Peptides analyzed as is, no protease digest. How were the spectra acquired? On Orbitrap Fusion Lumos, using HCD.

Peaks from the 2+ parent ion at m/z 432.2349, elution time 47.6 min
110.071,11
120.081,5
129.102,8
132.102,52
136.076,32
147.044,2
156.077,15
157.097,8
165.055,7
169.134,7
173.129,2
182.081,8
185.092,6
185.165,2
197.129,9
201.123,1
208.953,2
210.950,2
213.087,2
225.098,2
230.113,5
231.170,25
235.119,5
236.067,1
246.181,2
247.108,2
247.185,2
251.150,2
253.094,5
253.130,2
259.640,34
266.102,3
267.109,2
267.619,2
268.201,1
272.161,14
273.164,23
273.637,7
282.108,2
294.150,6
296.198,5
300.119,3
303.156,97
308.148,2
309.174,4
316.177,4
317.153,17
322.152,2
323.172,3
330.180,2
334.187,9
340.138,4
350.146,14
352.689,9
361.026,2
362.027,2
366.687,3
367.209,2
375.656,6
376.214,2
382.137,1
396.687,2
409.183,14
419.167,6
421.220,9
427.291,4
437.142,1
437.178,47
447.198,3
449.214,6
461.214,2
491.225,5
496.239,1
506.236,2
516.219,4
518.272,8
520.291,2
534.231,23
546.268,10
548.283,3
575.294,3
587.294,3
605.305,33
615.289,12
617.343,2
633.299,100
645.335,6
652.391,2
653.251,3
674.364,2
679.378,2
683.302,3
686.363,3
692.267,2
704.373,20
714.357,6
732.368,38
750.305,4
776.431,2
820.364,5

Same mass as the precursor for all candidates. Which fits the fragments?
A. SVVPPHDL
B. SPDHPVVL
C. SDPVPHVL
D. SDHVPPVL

(B)

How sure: almost certain
Peak annotations: 633.299 -> b6 | 132.102 -> y1 | 437.178 -> b4 | 732.368 -> b7 | 605.305 -> a6 | 231.170 -> y2 | 534.231 -> b5 | 704.373 -> a7 | 317.153 -> b6²⁺ | 350.146 -> int(PDH) | 409.183 -> a4 | 615.289 -> b6-H2O | 110.071 -> imm H | 546.268 -> int(PDHPV) | 197.129 -> int(PV) | 334.187 -> int(HPV) | 157.097 -> a2 | 169.134 -> int(PV-CO) | 419.167 -> b4-H2O | 449.214 -> int(DHPV) | 714.357 -> b7-H2O | 185.092 -> b2 | 645.335 -> int(PDHPVV) | 235.119 -> int(HP) | 296.198 -> int(PVV) | 253.094 -> int(DH) | 516.219 -> b5-H2O | 427.291 -> y4 | 447.198 -> int(PDHP) | 366.687 -> b7²⁺ | 300.119 -> b3 | 267.619 -> b5²⁺ | 506.236 -> a5 | 225.098 -> int(DH-CO) | 308.148 -> b6-H2O²⁺ | 282.108 -> b3-H2O | 776.431 -> y7 | 679.378 -> y6 | 213.087 -> int(PD)